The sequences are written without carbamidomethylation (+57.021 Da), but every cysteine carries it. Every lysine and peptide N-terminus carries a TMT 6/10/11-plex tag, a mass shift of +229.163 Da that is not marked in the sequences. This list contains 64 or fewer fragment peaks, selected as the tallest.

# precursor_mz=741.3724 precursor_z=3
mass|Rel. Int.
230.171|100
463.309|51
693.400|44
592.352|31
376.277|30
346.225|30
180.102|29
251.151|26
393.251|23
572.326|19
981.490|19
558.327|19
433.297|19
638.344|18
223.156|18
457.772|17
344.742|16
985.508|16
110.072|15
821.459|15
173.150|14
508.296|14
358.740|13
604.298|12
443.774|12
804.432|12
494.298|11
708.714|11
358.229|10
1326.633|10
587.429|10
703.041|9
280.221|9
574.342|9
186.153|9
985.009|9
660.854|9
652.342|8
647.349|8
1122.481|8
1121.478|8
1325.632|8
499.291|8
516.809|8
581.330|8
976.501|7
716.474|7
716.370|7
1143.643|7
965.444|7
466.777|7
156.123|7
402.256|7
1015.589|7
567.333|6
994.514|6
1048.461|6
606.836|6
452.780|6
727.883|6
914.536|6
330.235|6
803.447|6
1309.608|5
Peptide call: KES(ph)ETQCQTESK (fair, 80%); alternatively KESET(ph)QCQTESK (speculative, 20%)
Protein match: Eukaryotic translation initiation factor 2-alpha kinase 3 (Eif2ak3, Q9Z2B5); Residues: 549-560; Taxon: Mus musculus
Ion assignments under the best match: y2-H2O++ at 223.156 | whole tag at 230.171 | b2++ at 358.740 | y1 at 376.277 | b3-H3PO4++ at 393.251 | b4-H3PO4++ at 457.772 | y2 at 463.309 | b5-H3PO4++ at 508.296 | b6-H3PO4++ at 572.326 | y3-H2O at 574.342 | b1 at 587.429 | y3 at 592.352 | b7-H3PO4++ at 652.342 | y4 at 693.400 | precursor-H3PO4+++ at 708.714 | b8-H3PO4++ at 716.370 | b2 at 716.474 | y5-H2O at 803.447 | y5-NH3 at 804.432 | y5 at 821.459 | b4-H3PO4 at 914.536 | y6 at 981.490 | b5-H3PO4 at 1015.589 | b6-H3PO4 at 1143.643

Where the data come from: The sample was obtained from Mus musculus. The sample: strain: C57BL/6J; material: pancreatic islets.